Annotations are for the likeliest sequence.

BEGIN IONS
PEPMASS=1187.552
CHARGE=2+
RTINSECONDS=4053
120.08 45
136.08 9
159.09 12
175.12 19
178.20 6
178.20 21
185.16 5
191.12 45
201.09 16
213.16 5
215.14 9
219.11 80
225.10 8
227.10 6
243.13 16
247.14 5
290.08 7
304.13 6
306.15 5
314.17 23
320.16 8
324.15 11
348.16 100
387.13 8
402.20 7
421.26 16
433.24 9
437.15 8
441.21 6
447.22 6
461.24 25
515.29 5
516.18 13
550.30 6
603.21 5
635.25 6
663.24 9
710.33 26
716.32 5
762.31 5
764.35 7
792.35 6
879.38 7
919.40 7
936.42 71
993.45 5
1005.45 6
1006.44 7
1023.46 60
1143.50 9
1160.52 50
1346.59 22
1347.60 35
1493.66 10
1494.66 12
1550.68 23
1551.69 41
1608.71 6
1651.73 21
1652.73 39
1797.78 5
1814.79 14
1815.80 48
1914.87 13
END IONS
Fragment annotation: 175.12 = y1 | 421.26 = y3 | 550.30 = y4 | 710.33 = y5 | 936.42 = y7 | 1023.46 = y8 | 1160.52 = y9 | 1346.59 = y10 | 1493.66 = y11 | 1550.68 = y12 | 1651.73 = y13 | 1814.79 = y14 | 219.11 = b2 | 348.16 = b3 | 461.24 = b4 | 919.40 = y7-NH3 | 1005.45 = y8-H2O | 1006.44 = y8-NH3 | 1143.50 = y9-NH3 | 1797.78 = y14-NH3 | 191.12 = a2 | 320.16 = a3 | 433.24 = a4 | 185.16 = int. LV-CO | 201.09 = int. AE | 213.16 = int. LV | 215.14 = int. EL-CO | 225.10 = int. HS | 227.10 = int. PE | 243.13 = int. EL | 247.14 = int. FV | 290.08 = int. EC[+57.0215] | 306.15 = int. TGF | 314.17 = int. AEL | 324.15 = int. WH | 387.13 = int. PEC[+57.0215] | 437.15 = int. C[+57.0215]EF | 516.18 = int. PEC[+57.0215]E | 663.24 = int. PEC[+57.0215]EF | 762.31 = int. PEC[+57.0215]EFV | 120.08 = imm(F) | 136.08 = imm(Y) | 159.09 = imm(W) | 1347.60 = y10 13C | 1494.66 = y11 13C | 1551.69 = y12 13C | 1652.73 = y13 13C
ID: FAELVYTGFWHSPEC[+57.0215]EFVR, 0.99
Explained intensity: 86%
Backbone bonds with an ion: 15 of 18
Measured neutral mass: 2373.089 Da
Order not shown by the fragments: F1-A2, P13-E14, F17-V18

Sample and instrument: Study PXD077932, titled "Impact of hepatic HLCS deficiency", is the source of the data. Origin (species): Mus musculus. Recorded for this sample: run type: fraction series; material: liver; genotype: Hlcs floxed; time: 24 h fasted; tmt mix: eGFP-injected control and iCre-injected Hlcs liver knockout; fraction: 4. The protein sample was treated with trypsin for digestion. Precursors were fragmented using HCD; instrument: Orbitrap Fusion Lumos.